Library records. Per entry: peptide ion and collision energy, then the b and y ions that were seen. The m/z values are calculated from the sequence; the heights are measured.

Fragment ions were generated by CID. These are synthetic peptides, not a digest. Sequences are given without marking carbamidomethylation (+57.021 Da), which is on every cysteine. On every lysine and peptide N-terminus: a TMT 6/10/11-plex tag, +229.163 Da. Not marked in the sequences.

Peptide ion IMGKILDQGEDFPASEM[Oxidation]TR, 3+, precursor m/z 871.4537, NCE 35
<peak mz="343.254" i="40"/> <b1>
<peak mz="444.791" i="40"/> <b4^2+>
<peak mz="501.333" i="80"/> <b5^2+>
<peak mz="557.875" i="80"/> <b6^2+>
<peak mz="615.388" i="759"/> <b7^2+>
<peak mz="679.418" i="80"/> <b8^2+>
<peak mz="707.928" i="40"/> <b9^2+>
<peak mz="772.450" i="160"/> <b10^2+>
<peak mz="807.367" i="120"/> <y7>
<peak mz="829.963" i="999"/> <b11^2+>
<peak mz="903.497" i="240"/> <b12^2+>
<peak mz="954.435" i="240"/> <y8>
<peak mz="987.542" i="40"/> <b14^2+>
<peak mz="1069.462" i="40"/> <y9>
<peak mz="1070.033" i="40"/> <y17^2+>
<peak mz="1095.579" i="80"/> <b16^2+>
<peak mz="1229.769" i="120"/> <b7>
<peak mz="1383.584" i="80"/> <y12>

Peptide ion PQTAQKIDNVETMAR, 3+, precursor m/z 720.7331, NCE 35
<peak mz="377.197" i="33"/> <y3>
<peak mz="455.282" i="55"/> <b2>
<peak mz="478.244" i="176"/> <y4>
<peak mz="556.329" i="176"/> <b3>
<peak mz="556.845" i="143"/> <b6^2+>
<peak mz="607.287" i="66"/> <y5>
<peak mz="613.387" i="187"/> <b7^2+>
<peak mz="627.366" i="110"/> <b4>
<peak mz="670.901" i="999"/> <b8^2+>
<peak mz="703.387" i="132"/> <y10^2+>
<peak mz="706.355" i="340"/> <y6>
<peak mz="727.922" i="132"/> <b9^2+>
<peak mz="755.425" i="66"/> <b5>
<peak mz="767.416" i="66"/> <y11^2+>
<peak mz="777.456" i="176"/> <b10^2+>
<peak mz="802.935" i="99"/> <y12^2+>
<peak mz="820.398" i="604"/> <y7>
<peak mz="841.978" i="483"/> <b11^2+>
<peak mz="853.459" i="132"/> <y13^2+>
<peak mz="892.501" i="187"/> <b12^2+>
<peak mz="917.488" i="44"/> <y14^2+>
<peak mz="935.425" i="143"/> <y8>
<peak mz="958.022" i="88"/> <b13^2+>
<peak mz="993.540" i="296"/> <b14^2+>
<peak mz="1048.509" i="77"/> <y9>
<peak mz="1112.683" i="22"/> <b6>

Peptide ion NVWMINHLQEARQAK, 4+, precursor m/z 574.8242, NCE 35
<peak mz="224.160" i="10"/> <y2^2+>
<peak mz="288.189" i="10"/> <y3^2+>
<peak mz="344.213" i="50"/> <b1>
<peak mz="366.240" i="30"/> <y4^2+>
<peak mz="376.276" i="210"/> <y1>
<peak mz="391.570" i="20"/> <y8^3+>
<peak mz="401.758" i="999"/> <y5^2+>
<peak mz="443.282" i="140"/> <b2>
<peak mz="447.313" i="80"/> <y2>
<peak mz="466.280" i="90"/> <y6^2+>
<peak mz="475.270" i="190"/> <y10^3+>
<peak mz="512.965" i="90"/> <y11^3+>
<peak mz="530.309" i="579"/> <y7^2+>
<peak mz="556.645" i="150"/> <y12^3+>
<peak mz="562.797" i="330"/> <b7^2+>
<peak mz="586.851" i="789"/> <y8^2+>
<peak mz="617.328" i="60"/> <b13^3+>
<peak mz="618.672" i="50"/> <y13^3+>
<peak mz="619.339" i="220"/> <b8^2+>
<peak mz="629.361" i="260"/> <b3>
<peak mz="641.007" i="60"/> <b14^3+>
<peak mz="651.695" i="40"/> <y14^3+>
<peak mz="655.381" i="490"/> <y9^2+>
<peak mz="683.369" i="100"/> <b9^2+>
<peak mz="712.402" i="699"/> <y10^2+>
<peak mz="731.473" i="10"/> <y4>
<peak mz="747.890" i="420"/> <b10^2+>
<peak mz="760.401" i="480"/> <b4>
<peak mz="768.944" i="290"/> <y11^2+>
<peak mz="783.408" i="140"/> <b11^2+>
<peak mz="802.510" i="20"/> <y5>
<peak mz="834.464" i="80"/> <y12^2+>
<peak mz="861.459" i="10"/> <b12^2+>
<peak mz="873.485" i="150"/> <b5>
<peak mz="977.038" i="10"/> <y14^2+>
<peak mz="987.528" i="150"/> <b6>

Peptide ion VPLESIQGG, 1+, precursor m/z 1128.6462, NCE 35
<peak mz="329.239" i="100"/> <b1>
<peak mz="426.291" i="20"/> <b2>
<peak mz="461.235" i="10"/> <y5>
<peak mz="539.375" i="110"/> <b3>
<peak mz="590.278" i="10"/> <y6>
<peak mz="668.418" i="609"/> <b4>
<peak mz="755.450" i="519"/> <b5>
<peak mz="800.415" i="959"/> <y8>
<peak mz="868.534" i="639"/> <b6>
<peak mz="996.593" i="999"/> <b7>
<peak mz="1053.614" i="300"/> <b8>

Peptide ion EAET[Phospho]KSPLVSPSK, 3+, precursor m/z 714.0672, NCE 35
<peak mz="359.213" i="220"/> <b1>
<peak mz="373.734" i="20"/> <y5^2+>
<peak mz="376.276" i="200"/> <y1>
<peak mz="430.250" i="170"/> <b2>
<peak mz="463.308" i="50"/> <y2>
<peak mz="478.803" i="70"/> <y7^2+>
<peak mz="522.319" i="60"/> <y8^2+>
<peak mz="549.286" i="120"/> <b5^2+>
<peak mz="559.292" i="250"/> <b3>
<peak mz="560.361" i="699"/> <y3>
<peak mz="592.802" i="390"/> <b6^2+>
<peak mz="641.328" i="150"/> <b7^2+>
<peak mz="647.393" i="779"/> <y4>
<peak mz="697.870" i="430"/> <b8^2+>
<peak mz="700.948" i="739"/> <y9^2+>
<peak mz="740.307" i="20"/> <b4>
<peak mz="746.461" i="420"/> <y5>
<peak mz="747.404" i="719"/> <b9^2+>
<peak mz="790.920" i="40"/> <b10^2+>
<peak mz="791.455" i="90"/> <y10^2+>
<peak mz="839.447" i="20"/> <b11^2+>
<peak mz="855.976" i="40"/> <y11^2+>
<peak mz="859.545" i="60"/> <y6>
<peak mz="882.963" i="70"/> <b12^2+>
<peak mz="891.494" i="100"/> <y12^2+>
<peak mz="956.598" i="999"/> <y7>
<peak mz="1043.630" i="200"/> <y8>
<peak mz="1184.596" i="10"/> <b6>

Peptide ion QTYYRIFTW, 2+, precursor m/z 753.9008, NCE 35
<peak mz="306.145" i="187"/> <y2>
<peak mz="358.229" i="375"/> <b1>
<peak mz="459.276" i="187"/> <b2>
<peak mz="471.256" i="656"/> <b5^2+>
<peak mz="527.798" i="156"/> <b6^2+>
<peak mz="601.332" i="905"/> <b7^2+>
<peak mz="622.340" i="500"/> <b3>
<peak mz="651.856" i="999"/> <b8^2+>
<peak mz="722.398" i="281"/> <y5>
<peak mz="785.403" i="219"/> <b4>
<peak mz="885.462" i="187"/> <y6>
<peak mz="941.504" i="94"/> <b5>
<peak mz="1048.525" i="312"/> <y7>
<peak mz="1054.588" i="62"/> <b6>
<peak mz="1149.573" i="749"/> <y8>
<peak mz="1201.657" i="125"/> <b7>
<peak mz="1302.704" i="62"/> <b8>

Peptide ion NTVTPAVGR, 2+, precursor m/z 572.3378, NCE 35
<peak mz="175.119" i="130"/> <y1>
<peak mz="232.140" i="60"/> <y2>
<peak mz="331.209" i="40"/> <y3>
<peak mz="344.213" i="420"/> <b1>
<peak mz="400.735" i="20"/> <y8^2+>
<peak mz="402.246" i="40"/> <y4>
<peak mz="445.261" i="340"/> <b2>
<peak mz="499.299" i="480"/> <y5>
<peak mz="544.329" i="460"/> <b3>
<peak mz="600.346" i="410"/> <y6>
<peak mz="645.377" i="999"/> <b4>
<peak mz="699.415" i="509"/> <y7>
<peak mz="742.430" i="10"/> <b5>
<peak mz="800.462" i="669"/> <y8>
<peak mz="813.467" i="659"/> <b6>
<peak mz="912.535" i="460"/> <b7>
<peak mz="969.557" i="400"/> <b8>